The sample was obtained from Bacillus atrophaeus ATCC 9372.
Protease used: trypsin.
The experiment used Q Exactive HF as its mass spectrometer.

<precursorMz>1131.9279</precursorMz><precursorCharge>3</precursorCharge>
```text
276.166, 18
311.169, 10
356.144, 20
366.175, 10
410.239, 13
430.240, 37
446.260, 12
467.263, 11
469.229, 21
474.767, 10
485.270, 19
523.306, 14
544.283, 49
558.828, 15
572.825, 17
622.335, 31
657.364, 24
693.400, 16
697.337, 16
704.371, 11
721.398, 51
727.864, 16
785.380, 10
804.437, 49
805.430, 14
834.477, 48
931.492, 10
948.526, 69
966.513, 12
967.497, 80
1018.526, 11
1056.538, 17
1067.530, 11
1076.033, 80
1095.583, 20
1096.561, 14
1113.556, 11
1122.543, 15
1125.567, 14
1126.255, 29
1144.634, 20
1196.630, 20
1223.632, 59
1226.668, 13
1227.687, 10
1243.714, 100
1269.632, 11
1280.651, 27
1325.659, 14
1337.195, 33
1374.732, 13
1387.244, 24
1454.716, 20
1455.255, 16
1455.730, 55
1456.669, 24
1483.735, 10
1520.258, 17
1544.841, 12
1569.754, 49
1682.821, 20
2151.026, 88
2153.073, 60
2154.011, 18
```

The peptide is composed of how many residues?
The peptide has 29 residues.

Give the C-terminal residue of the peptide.
That is arginine (R).

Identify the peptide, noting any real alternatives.
#1 NLKEHVINPVVPEELIDEETKYFINPTGR: high, 99%

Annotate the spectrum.
| m/z | ion |
|---|---|
| 311.169 | internal-NPV |
| 356.144 | internal-PEE |
| 366.175 | internal-EHV |
| 410.239 | internal-NPVV |
| 430.240 | y4 |
| 467.263 | b4-H2O |
| 469.229 | internal-PEEL |
| 474.767 | b8++ |
| 485.270 | b4 |
| 544.283 | y5 |
| 572.825 | b10++ |
| 622.335 | b5 |
| 657.364 | y6 |
| 693.400 | a6 |
| 697.337 | internal-PEELID |
| 704.371 | b6-NH3 |
| 721.398 | b6 |
| 727.864 | y12++ |
| 785.380 | y13++ |
| 804.437 | y7 |
| 834.477 | b7 |
| 931.492 | b8-NH3 |
| 948.526 | b8 |
| 967.497 | y8 |
| 1067.530 | y18-NH3++ |
| 1076.033 | y18++ |
| 1095.583 | y9 |
| 1125.567 | y19++ |
| 1126.255 | precursor-NH3+++ |
| 1144.634 | b10 |
| 1196.630 | y10 |
| 1223.632 | y21++ |
| 1226.668 | b11-NH3 |
| 1243.714 | b11 |
| 1280.651 | y22++ |
| 1337.195 | y23++ |
| 1454.716 | y12 |
| 1455.255 | y25++ |
| 1569.754 | y13 |
| 1682.821 | y14 |
| 2151.026 | y18 |

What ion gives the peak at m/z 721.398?
m/z 721.398: b6, the first 6 residues (NLKEHV), charge 1+.

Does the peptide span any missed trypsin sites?
The enzyme failed to cut after K3 and K21, giving a count of 2.